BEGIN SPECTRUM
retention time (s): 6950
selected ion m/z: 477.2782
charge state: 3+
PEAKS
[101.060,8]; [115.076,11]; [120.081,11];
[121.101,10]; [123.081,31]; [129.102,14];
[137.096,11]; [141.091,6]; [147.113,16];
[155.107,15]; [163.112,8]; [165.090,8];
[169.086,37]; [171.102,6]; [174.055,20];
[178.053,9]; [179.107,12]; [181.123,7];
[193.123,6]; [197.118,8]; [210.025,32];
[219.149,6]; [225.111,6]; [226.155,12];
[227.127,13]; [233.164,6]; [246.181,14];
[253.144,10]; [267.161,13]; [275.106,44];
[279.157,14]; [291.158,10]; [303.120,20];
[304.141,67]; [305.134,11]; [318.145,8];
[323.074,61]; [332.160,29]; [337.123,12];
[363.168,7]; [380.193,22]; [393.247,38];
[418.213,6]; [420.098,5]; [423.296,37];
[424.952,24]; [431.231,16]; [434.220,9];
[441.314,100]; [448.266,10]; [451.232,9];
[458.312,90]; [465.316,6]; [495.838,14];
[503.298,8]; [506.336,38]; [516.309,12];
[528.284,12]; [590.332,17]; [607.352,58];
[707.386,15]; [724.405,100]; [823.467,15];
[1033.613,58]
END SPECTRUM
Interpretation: NGPKPLVW(+31.99)LFVK
Conf.: probable
Calculated mass: 1428.8129 Da
Error: -0.1 ppm
Bonds covered: 7 of 11
Organism: Chlamydomonas reinhardtii
Peak annotations:
- Imm-F, 120.08
- y1-H2O, 129.10
- y1, 147.11
- y2, 246.18
- b4-NH3, 380.19
- y3, 393.25
- int(LVW(+31.99)), 431.23
- y4, 506.34
- int(PLVW(+31.99)), 528.28
- b6-NH3, 590.33
- b6, 607.35
- y5-NH3, 707.39
- y5, 724.41
- y6, 823.47
- y8, 1033.61

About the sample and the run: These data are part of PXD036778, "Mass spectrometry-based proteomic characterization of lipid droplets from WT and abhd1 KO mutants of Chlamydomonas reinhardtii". The sample material stems from Chlamydomonas reinhardtii. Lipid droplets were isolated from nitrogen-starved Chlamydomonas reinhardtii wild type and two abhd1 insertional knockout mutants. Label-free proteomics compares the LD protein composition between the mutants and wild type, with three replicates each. Conditions of this sample: material: isolated lipid droplets; treatment: nitrogen starvation; genotype: abhd1-1 knockout. Enzyme: trypsin. Instrument for these spectra: Q Exactive HF.